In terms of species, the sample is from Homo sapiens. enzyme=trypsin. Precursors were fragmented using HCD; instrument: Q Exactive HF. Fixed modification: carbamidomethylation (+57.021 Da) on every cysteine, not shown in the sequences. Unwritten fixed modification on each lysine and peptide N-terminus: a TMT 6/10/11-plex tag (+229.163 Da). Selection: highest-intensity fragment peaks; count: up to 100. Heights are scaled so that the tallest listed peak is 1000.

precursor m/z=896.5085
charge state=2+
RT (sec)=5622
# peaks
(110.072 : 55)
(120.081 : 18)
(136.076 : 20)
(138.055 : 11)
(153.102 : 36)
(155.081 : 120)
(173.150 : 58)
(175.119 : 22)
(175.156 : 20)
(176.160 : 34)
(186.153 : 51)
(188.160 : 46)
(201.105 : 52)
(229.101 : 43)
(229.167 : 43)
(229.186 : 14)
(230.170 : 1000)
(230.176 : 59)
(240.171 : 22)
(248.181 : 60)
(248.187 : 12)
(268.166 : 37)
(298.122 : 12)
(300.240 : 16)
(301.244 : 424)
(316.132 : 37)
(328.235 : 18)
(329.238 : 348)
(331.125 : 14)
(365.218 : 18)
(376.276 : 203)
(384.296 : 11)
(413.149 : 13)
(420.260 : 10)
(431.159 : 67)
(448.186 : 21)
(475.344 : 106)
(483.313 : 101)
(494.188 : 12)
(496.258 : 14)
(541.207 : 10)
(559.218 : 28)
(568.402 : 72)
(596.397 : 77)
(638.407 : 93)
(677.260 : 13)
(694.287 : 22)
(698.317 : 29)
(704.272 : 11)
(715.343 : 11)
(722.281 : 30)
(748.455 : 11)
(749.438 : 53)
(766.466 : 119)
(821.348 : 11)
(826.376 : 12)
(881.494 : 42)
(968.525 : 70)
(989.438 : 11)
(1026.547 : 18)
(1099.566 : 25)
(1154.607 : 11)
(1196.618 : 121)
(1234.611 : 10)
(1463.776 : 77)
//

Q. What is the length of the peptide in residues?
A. Residues: 12.

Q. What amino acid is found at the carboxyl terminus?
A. Lysine, K.

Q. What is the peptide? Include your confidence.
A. VPGLPMSDQYVK (99%)

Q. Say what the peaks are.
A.
  376.276 y1
  475.344 y2
  638.407 y3
  766.466 y4
  881.494 y5
  968.525 y6
  1099.566 y7
  1196.618 y8
  1463.776 y11
  329.238 b1
  483.313 b3
  596.397 b4
  1026.547 b8
  1154.607 b9
  748.455 y4-H2O
  749.438 y4-NH3
  301.244 a1
  568.402 a4
  155.081 internal-PG
  201.105 internal-PM-CO
  229.101 internal-PM
  268.166 internal-PGL
  298.122 internal-PMS-H2O
  316.132 internal-PMS
  331.125 internal-SDQ
  365.218 internal-PGLP
  431.159 internal-PMSD
  494.188 internal-SDQY
  496.258 internal-PGLPM
  559.218 internal-PMSDQ
  722.281 internal-PMSDQY
  136.076 immonium Y
  230.170 whole tag

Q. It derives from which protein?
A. AP-3 complex subunit delta-1 (AP3D1, O14617), residues 715 to 726.

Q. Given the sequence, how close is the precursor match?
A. The mass error is +1.0 ppm, as the calculated m/z is 896.5076.

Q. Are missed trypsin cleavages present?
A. Zero.